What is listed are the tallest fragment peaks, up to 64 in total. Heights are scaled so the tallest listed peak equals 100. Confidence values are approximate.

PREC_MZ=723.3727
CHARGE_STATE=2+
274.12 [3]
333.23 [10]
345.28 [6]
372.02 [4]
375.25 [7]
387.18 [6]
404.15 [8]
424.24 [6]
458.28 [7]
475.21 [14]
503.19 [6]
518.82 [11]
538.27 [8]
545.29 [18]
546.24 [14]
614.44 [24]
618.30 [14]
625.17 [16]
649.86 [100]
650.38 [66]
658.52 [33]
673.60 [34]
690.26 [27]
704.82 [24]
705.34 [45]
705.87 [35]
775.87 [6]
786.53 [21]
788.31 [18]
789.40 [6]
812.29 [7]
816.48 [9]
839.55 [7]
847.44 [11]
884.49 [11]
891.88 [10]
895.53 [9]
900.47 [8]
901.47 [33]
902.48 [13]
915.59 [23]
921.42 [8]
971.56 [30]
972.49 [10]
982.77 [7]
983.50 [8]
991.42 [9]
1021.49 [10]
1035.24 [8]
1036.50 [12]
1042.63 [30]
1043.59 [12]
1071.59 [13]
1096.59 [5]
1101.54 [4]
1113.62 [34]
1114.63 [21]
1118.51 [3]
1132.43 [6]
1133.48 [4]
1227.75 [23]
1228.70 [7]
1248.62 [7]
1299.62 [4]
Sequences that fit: {"FVQGLLQNAAANAE": "very high"}
Modified residues: none; Elemental formula: C63H100N18O21; Theoretical neutral mass: 1444.7310 Da; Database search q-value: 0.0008; Precursor neutral mass: 1444.731 Da
Interpreted peaks: 1113.62 -> b11, 901.47 -> y9, 658.52 -> b6, 971.56 -> b9, 1042.63 -> b10, 1227.75 -> b12, 1114.63 -> b11 iso1, 786.53 -> b7, 788.31 -> y8, 545.29 -> b5, 546.24 -> y6, 475.21 -> y5, 902.48 -> y9 iso1, 1071.59 -> y11, 1043.59 -> b10 iso1, 884.49 -> y9-17, 333.23 -> y3, 972.49 -> b9 iso1, 900.47 -> b8, 404.15 -> y4, 1228.70 -> b12 iso1, 458.28 -> y5-17, 375.25 -> b3, 789.40 -> y8 iso1, 387.18 -> y4-17, 1096.59 -> b11-17

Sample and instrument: Sample origin: Saccharomyces cerevisiae. The peptides result from digestion with trypsin. Spectra from Orbitrap Eclipse. The fragment scans are low resolution (about ±0.5 m/z).